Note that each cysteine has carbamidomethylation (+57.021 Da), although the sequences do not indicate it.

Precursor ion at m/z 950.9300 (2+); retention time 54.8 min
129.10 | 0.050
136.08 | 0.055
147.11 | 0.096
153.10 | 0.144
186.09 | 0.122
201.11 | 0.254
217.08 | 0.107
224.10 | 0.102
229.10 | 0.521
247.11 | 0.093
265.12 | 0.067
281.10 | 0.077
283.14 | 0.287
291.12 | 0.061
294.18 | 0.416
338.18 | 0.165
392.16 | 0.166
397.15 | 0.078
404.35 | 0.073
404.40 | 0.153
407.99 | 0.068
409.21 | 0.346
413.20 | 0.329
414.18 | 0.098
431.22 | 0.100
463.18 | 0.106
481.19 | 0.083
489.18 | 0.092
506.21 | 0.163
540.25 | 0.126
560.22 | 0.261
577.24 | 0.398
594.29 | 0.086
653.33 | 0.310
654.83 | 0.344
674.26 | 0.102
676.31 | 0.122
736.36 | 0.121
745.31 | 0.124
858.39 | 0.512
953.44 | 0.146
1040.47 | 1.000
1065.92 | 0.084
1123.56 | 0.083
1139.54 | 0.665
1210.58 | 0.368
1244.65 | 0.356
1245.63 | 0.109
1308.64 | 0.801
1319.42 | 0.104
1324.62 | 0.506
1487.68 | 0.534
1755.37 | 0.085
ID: ANPMYNAVSNADLMDFK
Confidence: confident, 99%
Next best: none
Mods: none; Formula: C82H125N21O27S2; Calculated monoisotopic mass: 1899.8495 Da; Precursor mass error: -2.1 ppm; Protein: Natriuretic peptides A (NPPA, P01160); Species: Homo sapiens; Order not shown by the fragments: A1-N2, N10-D12
Fragment matches: 129.10 [y1-H2O], 136.08 [immonium Y], 147.11 [y1], 186.09 [b2], 201.11 [PM-CO internal], 229.10 [PM internal], 283.14 [b3], 294.18 [y2], 392.16 [PMY internal], 397.15 [b4-NH3], 409.21 [y3], 414.18 [b4], 506.21 [NPMY internal], 540.25 [y4], 560.22 [b5-NH3], 577.24 [b5], 653.33 [y5], 674.26 [b6-NH3], 676.31 [PMYNAV internal], 858.39 [y15 2+], 953.44 [y8], 1040.47 [y9], 1139.54 [y10], 1210.58 [y11], 1324.62 [y12], 1487.68 [y13]

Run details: Sample source (organism): Homo sapiens. For digestion, trypsin was used. For these spectra the fragmentation method was HCD.